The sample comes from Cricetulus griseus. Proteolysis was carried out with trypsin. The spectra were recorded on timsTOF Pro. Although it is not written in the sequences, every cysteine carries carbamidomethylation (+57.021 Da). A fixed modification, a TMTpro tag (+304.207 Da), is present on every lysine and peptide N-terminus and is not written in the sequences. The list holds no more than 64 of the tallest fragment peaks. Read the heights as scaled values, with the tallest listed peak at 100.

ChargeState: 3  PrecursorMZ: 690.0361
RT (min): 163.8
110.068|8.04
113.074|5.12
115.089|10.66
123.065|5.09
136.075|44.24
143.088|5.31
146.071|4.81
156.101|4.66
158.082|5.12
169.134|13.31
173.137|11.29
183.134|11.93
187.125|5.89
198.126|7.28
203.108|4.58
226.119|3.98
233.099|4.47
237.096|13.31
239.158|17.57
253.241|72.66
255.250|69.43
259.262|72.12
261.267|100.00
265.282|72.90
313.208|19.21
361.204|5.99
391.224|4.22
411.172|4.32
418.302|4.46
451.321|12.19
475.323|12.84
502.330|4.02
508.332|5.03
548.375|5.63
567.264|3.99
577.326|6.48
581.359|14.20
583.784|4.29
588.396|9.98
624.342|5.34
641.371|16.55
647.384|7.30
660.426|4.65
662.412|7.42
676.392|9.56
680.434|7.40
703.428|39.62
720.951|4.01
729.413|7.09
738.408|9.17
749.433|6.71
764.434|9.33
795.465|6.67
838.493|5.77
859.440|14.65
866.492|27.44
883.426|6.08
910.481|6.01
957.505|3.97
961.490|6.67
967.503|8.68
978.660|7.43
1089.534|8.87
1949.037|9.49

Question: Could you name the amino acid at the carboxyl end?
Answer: Arginine, written R.

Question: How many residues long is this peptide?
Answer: A total of 15 residues.

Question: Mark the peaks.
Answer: 641.371 y5+, 859.440 y7+, 1089.534 y9+, 475.323 b2+, 588.396 b3+, 703.428 b4+, 866.492 b5+, 624.342 y5-NH3+, 838.493 a5+, 136.075 immonium Y

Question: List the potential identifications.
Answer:
1) GILDYLETMSPQQIR, near certain

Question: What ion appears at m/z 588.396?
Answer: For m/z 588.396, the assignment is b3+: the first 3 residues (GIL), charge 1+.